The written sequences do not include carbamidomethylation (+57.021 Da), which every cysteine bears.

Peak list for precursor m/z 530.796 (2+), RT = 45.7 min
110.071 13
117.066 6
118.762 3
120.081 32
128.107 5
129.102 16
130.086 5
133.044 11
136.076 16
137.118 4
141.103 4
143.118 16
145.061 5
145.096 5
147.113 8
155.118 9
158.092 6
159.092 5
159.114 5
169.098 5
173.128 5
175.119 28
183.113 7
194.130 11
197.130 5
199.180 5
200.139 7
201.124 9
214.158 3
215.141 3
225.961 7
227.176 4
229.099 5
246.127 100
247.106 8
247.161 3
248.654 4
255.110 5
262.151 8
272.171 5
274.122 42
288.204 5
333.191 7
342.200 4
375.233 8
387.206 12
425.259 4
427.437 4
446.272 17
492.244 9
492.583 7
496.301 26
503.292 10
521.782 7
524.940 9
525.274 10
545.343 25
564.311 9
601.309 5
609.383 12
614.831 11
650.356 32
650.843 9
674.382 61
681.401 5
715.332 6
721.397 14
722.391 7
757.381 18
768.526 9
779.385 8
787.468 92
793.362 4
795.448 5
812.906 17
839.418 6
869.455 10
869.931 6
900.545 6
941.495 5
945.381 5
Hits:
1. CLIEVLASR, probability 0.99
Molecular formula: C45H81N13O14S | Share of listed intensity explained: 43% | Bond coverage: 8 of 8 | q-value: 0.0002 | Observed mass: 1059.577 Da | Order taken from the database: none
Ions assigned: 133.044 a1+, 158.092 y1-NH3+, 175.119 y1+, 199.180 internal LI-CO, 227.176 internal LI, 246.127 a2+, 262.151 y2+, 274.122 b2+, 333.191 y3+, 387.206 b3+, 446.272 y4+, 545.343 y5+, 674.382 y6+, 787.468 y7+, 900.545 y8+
Looks chimeric with: GSQLLSNRDEIDDAIAHLR/4 at m/z 531.53, with 145.061 b2+, 288.204 y2+, 425.259 y3+, 496.301 y4+, 609.383 y5+, 795.448 y7+

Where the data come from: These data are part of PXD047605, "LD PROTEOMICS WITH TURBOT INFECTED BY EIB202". The biological material was derived from Scophthalmus maximus. Conditions of this sample: material: liver lipid droplets; time: 48 hours post-injection; treatment: PBS injection (control). Proteolytic enzyme: trypsin. The instrument was Q Exactive HF, and the fragmentation method was HCD.